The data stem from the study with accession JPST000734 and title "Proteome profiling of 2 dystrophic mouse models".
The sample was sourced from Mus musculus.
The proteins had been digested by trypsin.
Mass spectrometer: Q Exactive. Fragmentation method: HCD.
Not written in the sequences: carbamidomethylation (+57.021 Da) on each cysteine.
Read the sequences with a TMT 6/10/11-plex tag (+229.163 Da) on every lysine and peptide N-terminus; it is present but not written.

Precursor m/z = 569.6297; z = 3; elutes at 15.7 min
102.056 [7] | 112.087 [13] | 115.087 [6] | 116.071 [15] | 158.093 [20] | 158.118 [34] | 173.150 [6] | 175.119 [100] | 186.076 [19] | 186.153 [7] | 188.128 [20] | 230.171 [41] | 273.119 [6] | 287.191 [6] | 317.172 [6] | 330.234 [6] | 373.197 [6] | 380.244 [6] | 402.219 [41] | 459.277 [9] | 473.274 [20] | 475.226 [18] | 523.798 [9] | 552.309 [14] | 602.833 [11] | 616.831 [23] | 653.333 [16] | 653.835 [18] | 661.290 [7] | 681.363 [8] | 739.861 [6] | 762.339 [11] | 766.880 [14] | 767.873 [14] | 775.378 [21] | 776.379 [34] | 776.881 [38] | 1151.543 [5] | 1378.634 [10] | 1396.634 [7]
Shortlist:
#1 GDKGETGEQGDR (confident)
PTMs: only the fixed ones | Chemical formula: C63[13C]8H117N19[15N]2O27 | Theoretical neutral mass: 1705.8637 Da | Error: +2.1 ppm | Cleavages seen: 8 of 11 | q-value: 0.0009 | Measured neutral mass: 1705.867 Da | Residues whose order the peaks leave open: G4-E5, Q9-D11
Annotation: immonium E 102.056, immonium R-17 112.087, y1-17 158.093, y1 175.119, cleaved tag 230.171, y2-17 273.119, b1 287.191, b3^2 380.244, b2 402.219, b5^2 473.274, y4 475.226, b6^2 523.798, b7^2 552.309, b8^2 616.831, y10^2 653.333, y10^2 M+1 653.835, y6 661.290, y7 762.339, b11^2 766.880